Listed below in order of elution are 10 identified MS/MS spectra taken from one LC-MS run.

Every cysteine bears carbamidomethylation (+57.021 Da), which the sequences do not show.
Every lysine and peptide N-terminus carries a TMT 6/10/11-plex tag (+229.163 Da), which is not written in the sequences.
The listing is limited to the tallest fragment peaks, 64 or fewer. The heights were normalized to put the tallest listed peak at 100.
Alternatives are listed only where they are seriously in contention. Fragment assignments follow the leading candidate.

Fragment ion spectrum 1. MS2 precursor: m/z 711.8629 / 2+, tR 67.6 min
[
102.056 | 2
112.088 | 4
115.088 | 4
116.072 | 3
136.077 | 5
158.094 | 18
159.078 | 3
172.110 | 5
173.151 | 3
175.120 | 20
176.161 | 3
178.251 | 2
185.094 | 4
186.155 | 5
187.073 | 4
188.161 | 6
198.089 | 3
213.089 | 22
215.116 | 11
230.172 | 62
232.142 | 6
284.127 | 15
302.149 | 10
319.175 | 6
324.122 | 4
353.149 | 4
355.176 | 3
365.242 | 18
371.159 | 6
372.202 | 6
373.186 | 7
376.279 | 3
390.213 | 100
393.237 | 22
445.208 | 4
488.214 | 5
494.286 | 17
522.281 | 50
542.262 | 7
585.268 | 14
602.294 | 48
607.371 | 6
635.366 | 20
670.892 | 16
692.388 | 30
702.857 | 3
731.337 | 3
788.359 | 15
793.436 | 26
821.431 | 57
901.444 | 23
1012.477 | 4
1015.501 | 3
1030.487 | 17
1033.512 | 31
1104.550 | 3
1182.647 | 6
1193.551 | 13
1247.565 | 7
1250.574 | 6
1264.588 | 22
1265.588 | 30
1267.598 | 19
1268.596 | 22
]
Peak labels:
y1 +R 175.120
y2 +G 232.142
y3 +S 319.175
y4 +A 390.213
y6 +PD 602.294
y7 +E 731.337
y8 +G 788.359
y9 +L 901.444
y10 +E 1030.487
b1 +Y 393.237
b2 +E 522.281
b3 +L 635.366
b4 +G 692.388
b5 +E 821.431
b7 +PD 1033.512
b8 +A 1104.550
y1-NH3 158.094
y2-NH3 215.116
y3-NH3 302.149
y4-H2O 372.202
y4-NH3 373.186
y5-NH3 488.214
y6-NH3 585.268
y10-H2O 1012.477
b7-H2O 1015.501
a1 365.242
a2 494.286
a3 607.371
a5 793.436
precursor-H2O++ 702.857
int(AS) 159.078
int(PD-CO) 185.094
int(GE) 187.073
int(PD) 213.089
int(GEP) 284.127
int(PDAS) 371.159
imm(E) 102.056
imm(R-NH3) 112.088
imm(Y) 136.077
whole tag 230.172
Match: YELGEPDASGR (confidence 99%)
Modifications: only the fixed ones; Formula: C58[13C]4H96N15[15N]O22; From protein: Glutamate synthase (NADPH), homotetrameric (Dhaf_3501, B8FQ58); Residues: 359-369

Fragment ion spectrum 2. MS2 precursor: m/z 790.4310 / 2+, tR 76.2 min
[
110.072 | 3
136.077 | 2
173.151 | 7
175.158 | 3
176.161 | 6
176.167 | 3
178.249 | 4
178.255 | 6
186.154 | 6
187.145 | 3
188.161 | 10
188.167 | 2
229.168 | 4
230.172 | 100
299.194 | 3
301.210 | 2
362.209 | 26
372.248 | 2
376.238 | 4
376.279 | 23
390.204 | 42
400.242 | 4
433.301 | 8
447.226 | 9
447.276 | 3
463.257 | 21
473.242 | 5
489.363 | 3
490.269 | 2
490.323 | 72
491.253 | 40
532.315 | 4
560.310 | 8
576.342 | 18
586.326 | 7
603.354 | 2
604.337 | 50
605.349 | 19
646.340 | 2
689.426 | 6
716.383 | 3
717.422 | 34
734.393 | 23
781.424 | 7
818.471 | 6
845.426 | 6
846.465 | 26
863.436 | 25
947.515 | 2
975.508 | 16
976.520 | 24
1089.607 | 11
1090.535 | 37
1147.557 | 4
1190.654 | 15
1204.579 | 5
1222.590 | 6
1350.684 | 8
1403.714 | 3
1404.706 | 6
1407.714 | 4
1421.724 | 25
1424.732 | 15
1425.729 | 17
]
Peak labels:
y1 +K 376.279
y2 +G 433.301
y3 +G 490.323
y4 +D 605.349
y5 +E 734.393
y6 +E 863.436
y7 +L 976.520
y8 +L 1089.607
y9 +T 1190.654
b1 +C 390.204
b2 +T 491.253
b3 +L 604.337
b4 +L 717.422
b5 +E 846.465
b6 +E 975.508
b7 +D 1090.535
b8 +G 1147.557
b9 +G 1204.579
y5-H2O 716.383
y6-H2O 845.426
b2-H2O 473.242
b3-H2O 586.326
a1 362.209
a2 463.257
a3 576.342
a4 689.426
a5 818.471
a6 947.515
precursor-H2O++ 781.424
whole tag 230.172
Match: CTLLEEDGGK (confidence 99%)
Modifications: only the fixed ones; Formula: C61[13C]8H116N14[15N]2O23S; From protein: lipoate--protein ligase (Dhaf_2894, B8FYJ4); Residues: 61-70

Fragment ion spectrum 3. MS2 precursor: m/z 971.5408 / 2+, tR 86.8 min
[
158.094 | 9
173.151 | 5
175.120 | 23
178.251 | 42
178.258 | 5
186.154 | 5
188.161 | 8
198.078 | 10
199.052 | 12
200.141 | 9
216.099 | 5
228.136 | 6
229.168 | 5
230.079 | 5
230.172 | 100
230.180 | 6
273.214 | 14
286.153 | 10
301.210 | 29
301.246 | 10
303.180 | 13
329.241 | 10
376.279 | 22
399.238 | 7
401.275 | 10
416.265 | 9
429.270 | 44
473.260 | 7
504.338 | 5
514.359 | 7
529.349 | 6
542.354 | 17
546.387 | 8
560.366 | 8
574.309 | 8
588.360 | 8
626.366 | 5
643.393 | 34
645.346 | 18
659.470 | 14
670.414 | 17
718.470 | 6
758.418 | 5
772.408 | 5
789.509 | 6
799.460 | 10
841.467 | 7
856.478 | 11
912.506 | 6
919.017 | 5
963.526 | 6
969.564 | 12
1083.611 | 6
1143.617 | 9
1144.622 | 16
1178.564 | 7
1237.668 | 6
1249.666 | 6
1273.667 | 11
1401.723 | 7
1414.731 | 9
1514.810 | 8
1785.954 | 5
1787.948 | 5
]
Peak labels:
y1 +R 175.120
y3 +GA 303.180
y4 +I 416.265
y5 +I 529.349
y6 +N 643.393
y7 +D 758.418
y11 1143.617
b1 +A 301.210
b2 +Q 429.270
b3 +L 542.354
b4 +Q 670.414
b5 +E 799.460
b6 +G 856.478
b7 +L 969.564
b8 +N 1083.611
y1-NH3 158.094
y3-NH3 286.153
y4-NH3 399.238
y6-NH3 626.366
y8-H2O 841.467
a1 273.214
a2 401.275
a3 514.359
int(LN-CO) 200.141
int(NT) 216.099
int(LN) 228.136
int(DN) 230.079
whole tag 230.172
Match: AQLQEGLNTDNIIGAR (confidence 99%)
Modifications: only the fixed ones; Formula: C79[13C]4H141N24[15N]O28; From protein: Stage 0 sporulation protein A homolog (Dhaf_0198, B8FZI3); Residues: 134-149

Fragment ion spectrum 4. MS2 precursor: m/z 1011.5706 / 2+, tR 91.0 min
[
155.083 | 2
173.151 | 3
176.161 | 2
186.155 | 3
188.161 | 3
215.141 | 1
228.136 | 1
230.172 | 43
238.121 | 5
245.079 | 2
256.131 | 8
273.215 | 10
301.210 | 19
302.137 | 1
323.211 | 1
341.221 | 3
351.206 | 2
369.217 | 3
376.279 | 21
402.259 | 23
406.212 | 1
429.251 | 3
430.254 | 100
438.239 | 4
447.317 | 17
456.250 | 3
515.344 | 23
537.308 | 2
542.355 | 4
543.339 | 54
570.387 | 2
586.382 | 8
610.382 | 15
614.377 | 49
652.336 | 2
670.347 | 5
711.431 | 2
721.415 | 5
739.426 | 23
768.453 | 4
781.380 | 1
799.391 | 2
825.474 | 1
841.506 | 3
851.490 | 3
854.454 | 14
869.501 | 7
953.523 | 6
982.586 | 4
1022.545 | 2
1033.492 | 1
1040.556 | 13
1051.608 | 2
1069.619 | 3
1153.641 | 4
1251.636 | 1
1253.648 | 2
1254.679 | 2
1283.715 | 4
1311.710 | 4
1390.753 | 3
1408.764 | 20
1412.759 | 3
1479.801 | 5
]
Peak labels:
y1 +K 376.279
y2 +A 447.317
y3 +Y 610.382
y4 +E 739.426
y5 +D 854.454
y6 +V 953.523
y7 +S 1040.556
y8 +L 1153.641
y9 +T 1254.679
y10 +G 1311.710
y11 +P 1408.764
y12 +A 1479.801
b1 +A 301.210
b2 +E 430.254
b3 +I 543.339
b4 +A 614.377
b5 +P 711.431
b6 +G 768.453
b7 +T 869.501
b8 +L 982.586
b9 +S 1069.619
b11 +VD 1283.715
b12 +E 1412.759
y4-H2O 721.415
y7-H2O 1022.545
y11-H2O 1390.753
b7-H2O 851.490
b9-H2O 1051.608
a1 273.215
a2 402.259
a3 515.344
a4 586.382
a7 841.506
int(PG) 155.083
int(TL) 215.141
int(PGT-H2O) 238.121
int(DE) 245.079
int(PGT) 256.131
int(SVD) 302.137
int(PGTL) 369.217
int(PGTLS) 456.250
whole tag 230.172
Match: AEIAPGTLSVDEYAK (confidence 99%)
Modifications: only the fixed ones; Formula: C85[13C]8H150N18[15N]2O29; From protein: nitrite reductase (cytochrome; ammonia-forming) (Dhaf_4234, B8FUH1); Residues: 22-36

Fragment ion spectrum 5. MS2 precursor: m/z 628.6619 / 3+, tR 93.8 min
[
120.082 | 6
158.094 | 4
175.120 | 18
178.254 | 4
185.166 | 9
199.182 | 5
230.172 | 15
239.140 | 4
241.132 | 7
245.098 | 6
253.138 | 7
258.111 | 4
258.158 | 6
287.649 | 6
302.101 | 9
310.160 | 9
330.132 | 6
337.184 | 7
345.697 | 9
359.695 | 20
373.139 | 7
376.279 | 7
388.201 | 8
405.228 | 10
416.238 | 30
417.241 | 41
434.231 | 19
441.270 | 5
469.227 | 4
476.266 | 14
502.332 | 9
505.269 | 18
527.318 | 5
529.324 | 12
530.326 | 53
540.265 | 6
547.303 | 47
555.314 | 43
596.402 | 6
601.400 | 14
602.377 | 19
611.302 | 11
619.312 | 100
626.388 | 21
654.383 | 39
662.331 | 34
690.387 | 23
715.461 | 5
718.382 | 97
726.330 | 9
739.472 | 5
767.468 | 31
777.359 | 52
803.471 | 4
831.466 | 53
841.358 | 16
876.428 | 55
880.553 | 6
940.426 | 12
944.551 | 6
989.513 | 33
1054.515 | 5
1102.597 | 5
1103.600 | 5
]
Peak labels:
y1 +R 175.120
y3 +FM(+15.99) 469.227
y4 +A 540.265
y5 +A 611.302
y6 +D 726.330
y7 +D 841.358
y8 +V 940.426
b2 +M(+15.99)G 434.231
b3 +A 505.269
b4 +N 619.312
b5 +V 718.382
b6 +L 831.466
b7 +I 944.551
y1-NH3 158.094
y2-CH4SO 258.158
y3-CH4SO 405.228
y4-CH4SO 476.266
y5-CH4SO 547.303
y6-CH4SO 662.331
y7-CH4SO 777.359
y8-CH4SO 876.428
y9-CH4SO 989.513
y10-CH4SO 1102.597
b3-CH4SO 441.270
b4-CH4SO 555.314
b5-CH4SO 654.383
b6-CH4SO 767.468
b7-CH4SO 880.553
a5 690.387
a6 803.471
int(DAA) 258.111
int(DDA) 302.101
int(VDD) 330.132
int(DDAA) 373.139
imm(F) 120.082
whole tag 230.172
y10-CH4SO 13C 1103.600
Match: M(+15.99)GANVLIVDDAAFM(+15.99)R (confidence 99%)
Modifications: oxidation on M1 and oxidation on M14; Formula: C78[13C]4H135N20[15N]O25S2; From protein: Stage 0 sporulation protein A homolog (Dhaf_4140, B8FTQ6); Residues: 1-15

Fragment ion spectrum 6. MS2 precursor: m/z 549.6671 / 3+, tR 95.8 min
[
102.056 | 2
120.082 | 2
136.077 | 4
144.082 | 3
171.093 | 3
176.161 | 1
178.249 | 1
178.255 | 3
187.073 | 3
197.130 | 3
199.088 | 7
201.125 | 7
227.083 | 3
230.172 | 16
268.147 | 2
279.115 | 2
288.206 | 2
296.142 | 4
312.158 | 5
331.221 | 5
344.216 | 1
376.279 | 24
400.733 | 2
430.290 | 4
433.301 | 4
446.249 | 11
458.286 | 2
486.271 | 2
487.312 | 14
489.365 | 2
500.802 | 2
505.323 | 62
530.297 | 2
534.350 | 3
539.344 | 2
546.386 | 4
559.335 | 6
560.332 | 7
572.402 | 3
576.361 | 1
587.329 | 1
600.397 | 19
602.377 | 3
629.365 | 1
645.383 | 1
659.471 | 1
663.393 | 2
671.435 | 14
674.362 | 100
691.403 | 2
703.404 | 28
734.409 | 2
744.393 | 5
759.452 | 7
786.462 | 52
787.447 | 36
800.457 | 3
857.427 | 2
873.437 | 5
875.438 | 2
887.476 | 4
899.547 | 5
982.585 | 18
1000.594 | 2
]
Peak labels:
y1 +K 376.279
y2 +I 489.365
y3 +G 546.386
y4 +L 659.471
b2 +DL 458.286
b3 +E 587.329
b6 +NSS 875.438
b6-H2O 857.427
a3 559.335
imm(E) 102.056
whole tag 230.172
Match: DLENSSLLGIK (confidence 90%)
Modifications: only the fixed ones; Formula: C67[13C]8H129N15[15N]2O23; From protein: ATP-dependent helicase/deoxyribonuclease subunit B (addB, B8FXD8); Residues: 1061-1071

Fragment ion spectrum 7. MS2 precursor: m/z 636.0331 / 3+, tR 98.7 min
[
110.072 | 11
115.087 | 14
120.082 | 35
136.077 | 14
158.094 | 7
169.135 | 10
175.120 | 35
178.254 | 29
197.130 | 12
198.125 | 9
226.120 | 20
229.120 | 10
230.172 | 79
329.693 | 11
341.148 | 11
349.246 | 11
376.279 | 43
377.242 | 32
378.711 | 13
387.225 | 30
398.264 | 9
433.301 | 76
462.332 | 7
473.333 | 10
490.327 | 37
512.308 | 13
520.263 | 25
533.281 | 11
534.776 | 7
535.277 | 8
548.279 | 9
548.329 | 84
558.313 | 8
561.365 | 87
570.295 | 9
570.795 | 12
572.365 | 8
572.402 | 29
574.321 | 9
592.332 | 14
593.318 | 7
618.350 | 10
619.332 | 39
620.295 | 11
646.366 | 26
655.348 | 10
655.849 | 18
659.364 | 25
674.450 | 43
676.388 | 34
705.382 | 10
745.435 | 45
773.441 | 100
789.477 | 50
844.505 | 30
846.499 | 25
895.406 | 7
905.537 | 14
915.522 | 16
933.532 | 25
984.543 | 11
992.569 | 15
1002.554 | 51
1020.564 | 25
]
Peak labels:
y1 +K 376.279
y2 +G 433.301
y3 +D 548.329
y4 +Q 676.388
y5 +P 773.441
y5++ 387.225
b1 +F 377.242
b2 +I 490.327
b3 +A 561.365
b4 +L 674.450
b5 +D 789.477
b6 +G 846.499
b7 +S 933.532
b8 +S 1020.564
y4-NH3 659.364
y4-H2O++ 329.693
y5-NH3++ 378.711
b7-H2O 915.522
b8-H2O 1002.554
a1 349.246
a2 462.332
a7 905.537
a8 992.569
int(PQ-CO) 198.125
int(PQ) 226.120
int(LD) 229.120
int(PQD) 341.148
imm(F) 120.082
whole tag 230.172
Match: FIALDGSSLPQDGK (confidence 99%)
Modifications: only the fixed ones; Formula: C80[13C]8H142N18[15N]2O26; From protein: D-alanine--D-alanine ligase (ddl, B8FWD5); Residues: 80-93

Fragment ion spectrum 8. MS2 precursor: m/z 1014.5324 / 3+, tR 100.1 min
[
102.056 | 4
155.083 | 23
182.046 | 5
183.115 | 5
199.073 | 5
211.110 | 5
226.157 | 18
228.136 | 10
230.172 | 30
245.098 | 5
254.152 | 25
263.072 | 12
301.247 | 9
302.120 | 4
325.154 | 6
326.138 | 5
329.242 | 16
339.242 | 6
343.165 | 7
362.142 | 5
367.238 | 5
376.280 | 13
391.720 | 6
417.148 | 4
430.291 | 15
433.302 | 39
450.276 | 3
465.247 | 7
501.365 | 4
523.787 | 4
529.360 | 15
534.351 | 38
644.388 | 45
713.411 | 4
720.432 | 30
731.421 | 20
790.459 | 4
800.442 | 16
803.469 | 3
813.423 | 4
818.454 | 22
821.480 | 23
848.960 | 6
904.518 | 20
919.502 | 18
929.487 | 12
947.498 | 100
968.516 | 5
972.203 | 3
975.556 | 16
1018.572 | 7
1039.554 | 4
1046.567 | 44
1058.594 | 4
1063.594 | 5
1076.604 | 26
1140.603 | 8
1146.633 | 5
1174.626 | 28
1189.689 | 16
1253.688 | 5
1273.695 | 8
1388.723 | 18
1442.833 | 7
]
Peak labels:
y1 +K 376.280
y2 +G 433.302
y3 +T 534.351
y4 +W 720.432
y5 +T 821.480
y6 +M(+15.99) 968.516
y7 +A 1039.554
y8 +T 1140.603
y9 +I 1253.688
b1 +V 329.242
b2 +T 430.291
b3 +V 529.360
b4 +D 644.388
b5 +S 731.421
b6 +S 818.454
b7 +E 947.498
b8 +V 1046.567
b9 +Q 1174.626
b10 +V 1273.695
b11 +D 1388.723
y5-H2O 803.469
y6-CH4SO 904.518
y7-CH4SO 975.556
y8-CH4SO 1076.604
y9-CH4SO 1189.689
y12-CH4SO 1442.833
b5-H2O 713.411
b6-H2O 800.442
b7-H2O 929.487
a1 301.247
a3 501.365
a6 790.459
a7 919.502
a8 1018.572
a9 1146.633
int(PG) 155.083
int(VQ) 228.136
int(M(+15.99)P) 245.098
int(PGV) 254.152
int(DM(+15.99)) 263.072
int(M(+15.99)PG) 302.120
int(QVD) 343.165
int(VDM(+15.99)) 362.142
int(PGVI) 367.238
int(DM(+15.99)PG) 417.148
imm(E) 102.056
whole tag 230.172
Match: VTVDSSEVQVDM(+15.99)PGVITAM(+15.99)TWTGK (confidence 99%)
Modifications: oxidation on M12 and oxidation on M19; Formula: C126[13C]8H219N29[15N]2O44S2; From protein: Putative cell wall binding repeat 2-containing protein (Dhaf_4483, B8FWI6); Residues: 589-612

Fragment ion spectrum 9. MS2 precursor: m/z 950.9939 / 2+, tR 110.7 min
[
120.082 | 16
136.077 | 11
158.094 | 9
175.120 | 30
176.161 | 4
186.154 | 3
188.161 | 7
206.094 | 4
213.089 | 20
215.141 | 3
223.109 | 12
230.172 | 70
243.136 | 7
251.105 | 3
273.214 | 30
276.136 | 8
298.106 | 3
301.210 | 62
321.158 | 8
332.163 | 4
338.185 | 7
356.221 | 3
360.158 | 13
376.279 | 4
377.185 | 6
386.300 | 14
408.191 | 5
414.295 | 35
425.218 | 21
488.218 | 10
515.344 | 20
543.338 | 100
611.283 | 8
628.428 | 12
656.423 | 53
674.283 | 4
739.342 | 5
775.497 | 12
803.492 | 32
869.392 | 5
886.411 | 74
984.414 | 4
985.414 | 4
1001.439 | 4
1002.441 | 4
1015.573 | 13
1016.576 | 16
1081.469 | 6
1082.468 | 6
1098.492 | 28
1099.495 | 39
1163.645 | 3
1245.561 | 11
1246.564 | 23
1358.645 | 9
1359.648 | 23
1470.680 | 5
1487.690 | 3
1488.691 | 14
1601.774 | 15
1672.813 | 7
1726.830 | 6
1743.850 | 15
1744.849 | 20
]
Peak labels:
y1 +R 175.120
y2 +Y 338.185
y3 +S 425.218
y5 +GE 611.283
y6 +Q 739.342
y7 +F 886.411
y8 +D 1001.439
y9 +P 1098.492
y10 +F 1245.561
y11 +L 1358.645
y12 +E 1487.690
b1 +A 301.210
b2 +L 414.295
b3 +E 543.338
b4 +L 656.423
b5 +F 803.492
b7 +PD 1015.573
y1-NH3 158.094
y2-NH3 321.158
y3-NH3 408.191
y7-NH3 869.392
y8-NH3 984.414
y9-NH3 1081.469
a1 273.214
a2 386.300
a3 515.344
a4 628.428
a5 775.497
int(PD) 213.089
int(LE-CO) 215.141
int(SY-CO) 223.109
int(LE) 243.136
int(SY) 251.105
int(FQ) 276.136
int(LEL) 356.221
int(FPD) 360.158
int(PDFQ) 488.218
int(PDFQGE) 674.283
imm(F) 120.082
imm(Y) 136.077
whole tag 230.172
y8-NH3 13C 985.414
y8 13C 1002.441
b7 13C 1016.576
y9-NH3 13C 1082.468
Match: ALELFPDFQGESYR (confidence 99%)
Modifications: only the fixed ones; Formula: C85[13C]4H130N19[15N]O26; From protein: Precorrin-6y C5,15-methyltransferase (Decarboxylating), CbiE subunit (Dhaf_1296, B8G234); Residues: 83-96

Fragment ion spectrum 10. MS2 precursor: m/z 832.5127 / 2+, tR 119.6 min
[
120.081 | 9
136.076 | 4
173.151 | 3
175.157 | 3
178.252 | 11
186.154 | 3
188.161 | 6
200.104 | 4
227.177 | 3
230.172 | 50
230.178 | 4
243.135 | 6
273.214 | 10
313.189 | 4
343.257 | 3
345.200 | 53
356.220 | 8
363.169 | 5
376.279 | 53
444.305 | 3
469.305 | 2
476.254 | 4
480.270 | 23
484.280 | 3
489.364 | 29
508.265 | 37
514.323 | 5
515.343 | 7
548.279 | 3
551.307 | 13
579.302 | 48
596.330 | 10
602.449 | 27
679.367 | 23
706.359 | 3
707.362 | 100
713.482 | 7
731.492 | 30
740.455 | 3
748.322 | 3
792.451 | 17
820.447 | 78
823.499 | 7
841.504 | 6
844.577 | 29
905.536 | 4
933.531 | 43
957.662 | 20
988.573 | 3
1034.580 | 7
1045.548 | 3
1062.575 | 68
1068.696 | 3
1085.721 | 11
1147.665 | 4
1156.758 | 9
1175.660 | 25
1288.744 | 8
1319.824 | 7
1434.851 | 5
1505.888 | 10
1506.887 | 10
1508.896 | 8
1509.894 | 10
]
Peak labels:
y1 +K 376.279
y2 +I 489.364
y3 +L 602.449
y4 +E 731.492
y5 +I 844.577
y6 +L 957.662
y7 +Q 1085.721
y8 +A 1156.758
y9 +Y 1319.824
b1 +D 345.200
b2 +Y 508.265
b3 +A 579.302
b4 +Q 707.362
b5 +L 820.447
b6 +I 933.531
b7 +E 1062.575
b8 +L 1175.660
b9 +I 1288.744
y4-H2O 713.482
y7-NH3 1068.696
b7-NH3 1045.548
a2 480.270
a3 551.307
a4 679.367
a5 792.451
a6 905.536
a7 1034.580
a8 1147.665
precursor-H2O++ 823.499
int(AQ) 200.104
int(LI) 227.177
int(IE) 243.135
int(AQL) 313.189
int(LIE) 356.220
int(YAQ) 363.169
int(LIEL) 469.305
int(YAQL) 476.254
int(QLIE) 484.280
imm(Y) 136.076
whole tag 230.172
Match: DYAQLIELIK (confidence 99%)
Modifications: only the fixed ones; Formula: C72[13C]8H132N14[15N]2O21; From protein: Periplasmic solute binding protein (Dhaf_2998, B8FYU8); Residues: 256-265

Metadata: The specimen is from Desulfitobacterium hafniense DCB-2. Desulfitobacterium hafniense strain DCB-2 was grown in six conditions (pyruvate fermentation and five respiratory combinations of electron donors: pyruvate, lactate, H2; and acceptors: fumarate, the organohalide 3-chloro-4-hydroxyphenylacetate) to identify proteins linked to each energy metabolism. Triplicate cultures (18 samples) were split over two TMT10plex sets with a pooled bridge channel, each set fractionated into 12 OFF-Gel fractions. Recorded for this sample: strain: DCB-2; material: cells; extract: OFF-Gel peptide fraction; fraction: 01. Proteolysis: trypsin. Setup: Orbitrap Fusion Lumos, HCD.